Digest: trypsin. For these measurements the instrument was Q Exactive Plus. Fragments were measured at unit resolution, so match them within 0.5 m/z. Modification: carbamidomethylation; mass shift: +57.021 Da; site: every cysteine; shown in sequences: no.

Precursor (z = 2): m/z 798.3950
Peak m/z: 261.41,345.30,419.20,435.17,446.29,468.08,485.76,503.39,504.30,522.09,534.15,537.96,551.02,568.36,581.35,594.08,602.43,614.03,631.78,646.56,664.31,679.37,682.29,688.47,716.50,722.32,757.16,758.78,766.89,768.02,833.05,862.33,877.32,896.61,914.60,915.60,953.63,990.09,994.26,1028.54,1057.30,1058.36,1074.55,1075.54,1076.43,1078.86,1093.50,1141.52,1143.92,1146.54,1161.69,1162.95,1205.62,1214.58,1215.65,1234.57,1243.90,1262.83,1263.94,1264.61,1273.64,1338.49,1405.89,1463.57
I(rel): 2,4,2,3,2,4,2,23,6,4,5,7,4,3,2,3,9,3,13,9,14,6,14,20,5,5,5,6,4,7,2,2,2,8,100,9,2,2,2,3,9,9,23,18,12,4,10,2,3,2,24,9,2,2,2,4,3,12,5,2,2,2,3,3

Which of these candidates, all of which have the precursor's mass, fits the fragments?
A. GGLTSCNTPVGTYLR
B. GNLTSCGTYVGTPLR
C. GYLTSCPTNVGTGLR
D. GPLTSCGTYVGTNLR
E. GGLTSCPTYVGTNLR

C.

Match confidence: 0.99
Marked peaks:
mz,ion
345.30,y3
446.29,y4
503.39,y5
602.43,y6
716.50,y7
914.60,y9
1074.55,y10
537.96,y10(2+)
1161.69,y11
581.35,y11(2+)
1262.83,y12
631.78,y12(2+)
688.47,y13(2+)
435.17,b4
682.29,b6
1093.50,b10
896.61,y9-H2O
664.31,b6-H2O
862.33,b8-H2O
1234.57,b12-NH3
915.60,y9 13C
1263.94,y12 13C